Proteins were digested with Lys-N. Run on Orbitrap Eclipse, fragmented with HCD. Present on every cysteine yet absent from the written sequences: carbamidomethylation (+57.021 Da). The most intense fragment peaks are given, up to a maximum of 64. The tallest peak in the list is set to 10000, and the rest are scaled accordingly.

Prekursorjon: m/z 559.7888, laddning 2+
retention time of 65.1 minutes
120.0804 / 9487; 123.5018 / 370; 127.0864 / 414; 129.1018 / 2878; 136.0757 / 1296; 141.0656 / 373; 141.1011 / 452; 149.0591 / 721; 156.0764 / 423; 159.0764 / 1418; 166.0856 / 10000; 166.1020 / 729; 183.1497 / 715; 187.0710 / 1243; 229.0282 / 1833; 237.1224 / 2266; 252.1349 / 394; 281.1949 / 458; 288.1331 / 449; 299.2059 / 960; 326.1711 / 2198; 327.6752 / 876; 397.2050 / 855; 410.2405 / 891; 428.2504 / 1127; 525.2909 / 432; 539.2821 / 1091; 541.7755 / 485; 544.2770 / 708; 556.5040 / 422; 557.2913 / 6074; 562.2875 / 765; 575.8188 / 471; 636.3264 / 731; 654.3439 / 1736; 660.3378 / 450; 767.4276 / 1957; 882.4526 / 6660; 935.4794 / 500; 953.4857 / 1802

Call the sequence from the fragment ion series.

Precursor: m/z 559.7888; charge: 2+; neutral mass: 1117.563 Da.

y ions in order from the C-terminus, measured from water plus a proton (19.018):
y1 166.0856: +147.0678 = F
y2 237.1224: +71.0368 = A
y? 562.2875: +325.1651 = a gap that this step does not resolve
Interval from the last y ion to the full peptide (MH+): 556.28 = a gap that this step does not resolve

b series read N-terminus first; origin at a proton (1.007):
b? 299.2059: +298.1986 = a gap that this step does not resolve
b? 428.2504: +129.0445 = E
b? 557.2913: +129.0409 = E
b? 654.3439: +97.0526 = P
b? 767.4276: +113.0837 = L/I
b? 882.4526: +115.0250 = a gap consistent with D
b? 953.4857: +71.0331 = A
Going from the last b ion to the whole peptide (MH+ minus water): 147.07 = F

Combined: [gap 298.1986]EEPL[gap 115.0250]AF. These steps give only the mass of each gap. L = Leu or Ile.

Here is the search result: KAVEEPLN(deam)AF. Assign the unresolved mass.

298.1986 = KAV (calculated 298.200)
115.0250 = N(deam) (calculated 115.027)
Its calculated mass is 1117.566 Da, and the precursor gives 1117.563.

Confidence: confident, 99%
Interpreted peaks: y1 at 166.09, y2 at 237.12, y5 at 562.29, b3 at 299.21, b4 at 428.25, b5 at 557.29, b6 at 654.34, b6++ at 327.68, b7 at 767.43, b8 at 882.45, b9 at 953.49, b3-H2O at 281.19, b4-H2O at 410.24, b5-H2O at 539.28, b6-H2O at 636.33, b9-H2O at 935.48, N(deam)A-CO internal at 159.08, N(deam)A internal at 187.07, PLN(deam) internal at 326.17, PLN(deam)A internal at 397.21, immonium F at 120.08